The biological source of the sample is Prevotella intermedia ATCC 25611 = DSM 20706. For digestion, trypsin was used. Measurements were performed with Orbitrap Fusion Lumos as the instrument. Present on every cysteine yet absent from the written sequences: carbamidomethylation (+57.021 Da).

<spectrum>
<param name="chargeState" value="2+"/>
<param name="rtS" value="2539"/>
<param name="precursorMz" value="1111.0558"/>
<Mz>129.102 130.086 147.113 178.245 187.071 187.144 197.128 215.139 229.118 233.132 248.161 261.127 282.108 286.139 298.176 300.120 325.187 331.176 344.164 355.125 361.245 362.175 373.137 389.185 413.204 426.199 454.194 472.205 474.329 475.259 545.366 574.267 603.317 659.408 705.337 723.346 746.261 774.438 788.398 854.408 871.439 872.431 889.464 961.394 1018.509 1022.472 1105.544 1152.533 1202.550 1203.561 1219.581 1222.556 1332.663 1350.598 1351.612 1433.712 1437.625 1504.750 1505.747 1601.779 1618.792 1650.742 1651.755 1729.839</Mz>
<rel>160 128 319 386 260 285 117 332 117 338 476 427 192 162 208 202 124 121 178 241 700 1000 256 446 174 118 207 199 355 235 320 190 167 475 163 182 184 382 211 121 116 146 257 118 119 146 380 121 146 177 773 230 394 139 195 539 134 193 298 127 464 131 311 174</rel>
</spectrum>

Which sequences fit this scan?
TLM[+15.9949]LQNATINSEDN[+0.9840]NAILTK
P(correct): 95%

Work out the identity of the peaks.
y1-18 129.10; y1-17 130.09; y1 147.11; a2 187.14; b2-18 197.13; b2 215.14; LM[+15.9949]-28 internal 233.13; y2 248.16; LM[+15.9949] internal 261.13; b3-64 298.18; b3-18 344.16; y3 361.25; b3 362.18; M[+15.9949]LQ internal 389.19; y4 474.33; b4 475.26; y5 545.37; b5 603.32; y6 659.41; y7 774.44; b7 788.40; b8-18 871.44; y8 889.46; y9 1018.51; y10 1105.54; y11-17 1202.55; y11-17 iso1 1203.56; y11 1219.58; y13 1433.71; y14 1504.75; y14 iso1 1505.75; y15-17 1601.78; y15 1618.79; y16-17 1729.84

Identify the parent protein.
Peptidase (PIOMA14_II_0413, A0A0S3UN39), residues 68 to 87 (other genes whose proteins hold it: 1).

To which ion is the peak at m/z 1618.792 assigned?
m/z 1618.792 is assigned as y15, that is, the last 15 residues (NATINSEDNNAILTK), charge 1+.